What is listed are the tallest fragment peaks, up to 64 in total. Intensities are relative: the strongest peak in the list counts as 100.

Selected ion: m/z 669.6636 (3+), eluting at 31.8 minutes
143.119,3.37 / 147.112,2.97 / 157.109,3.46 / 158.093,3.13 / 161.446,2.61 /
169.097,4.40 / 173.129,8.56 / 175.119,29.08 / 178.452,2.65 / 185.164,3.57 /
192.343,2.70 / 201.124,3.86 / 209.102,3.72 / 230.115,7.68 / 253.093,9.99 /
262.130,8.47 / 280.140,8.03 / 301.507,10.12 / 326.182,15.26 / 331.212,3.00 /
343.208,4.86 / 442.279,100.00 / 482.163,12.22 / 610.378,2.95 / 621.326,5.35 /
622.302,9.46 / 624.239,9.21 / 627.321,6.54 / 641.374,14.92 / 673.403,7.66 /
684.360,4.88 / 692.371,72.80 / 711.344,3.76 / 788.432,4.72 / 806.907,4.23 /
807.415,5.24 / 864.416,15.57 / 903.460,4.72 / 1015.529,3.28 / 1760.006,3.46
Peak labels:
175.119 y_1 +R
673.403 y_6
788.432 y_7 +D
903.460 y_8 +D
692.371 y_13++
806.907 y_15++ +ND
864.416 y_16++ +D
622.302 y_17+++ +H
280.140 b_3 +AAH
624.239 b_6 +DND
157.109 y_1-H2O
158.093 y_1-NH3
262.130 b_3-H2O
482.163 HDND internal
807.415 y_15++ isotope
Peptide candidates:
1) AAHDNDPGAVRDDISQGLR	0.90
Chemical formula: C81H131N29O31 | Calculated mass: 2005.9566 Da | Error: +6.2 ppm | Explained intensity: 46% | Cleavages seen: 8 of 18 | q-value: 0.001 | Precursor neutral mass: 2005.969 Da

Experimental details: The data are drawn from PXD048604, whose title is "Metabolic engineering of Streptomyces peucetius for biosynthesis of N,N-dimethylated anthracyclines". Sampled organism(s): Streptomyces peucetius subsp. caesius. Enzymatic digestion was performed using trypsin. Tandem mass spectra were obtained on Q Exactive HF by means of HCD fragmentation.